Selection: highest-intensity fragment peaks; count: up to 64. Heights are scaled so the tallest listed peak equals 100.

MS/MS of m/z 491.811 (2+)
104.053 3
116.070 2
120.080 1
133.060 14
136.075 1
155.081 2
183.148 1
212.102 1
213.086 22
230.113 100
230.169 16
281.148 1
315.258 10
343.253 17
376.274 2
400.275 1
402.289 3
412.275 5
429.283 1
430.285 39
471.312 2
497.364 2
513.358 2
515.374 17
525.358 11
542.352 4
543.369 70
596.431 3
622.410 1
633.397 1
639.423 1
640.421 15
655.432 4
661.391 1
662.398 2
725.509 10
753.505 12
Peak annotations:
y(1) 133.060
y(2) 230.113
b(1) 343.253
b(2) 430.285
b(3) 543.369
b(4) 640.421
b(5) 753.505
y(2)-H2O 212.102
y(2)-NH3 213.086
b(2)-H2O 412.275
b(3)-H2O 525.358
b(4)-H2O 622.410
a(1) 315.258
a(2) 402.289
a(3) 515.374
a(5) 725.509
intact tag 230.169
Proposed peptide: [+229.1629]-ISLPLPN, confident, 98%
Modifications: a TMT 6/10/11-plex tag on the N-terminus
Formula: C43[13C]4H80N9[15N]O12
Calculated monoisotopic mass: 981.6062 Da
Intensity explained: 90%
Bond coverage: 6 of 6
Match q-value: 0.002
Measured neutral mass: 981.607 Da
Peptide ends: one end was not made by the enzyme
Residues whose order the peaks leave open: none

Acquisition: Sampled organism(s): Homo sapiens. Sample conditions: strain: A549; material: cells; time: 3 days after transfection; medium: DMEM with 10% fetal calf serum; mixed conditions: siControl and siKMT9alpha knock-down, 4 replicates each. Digestion: trypsin. MS instrument: Q Exactive | fragmentation: HCD.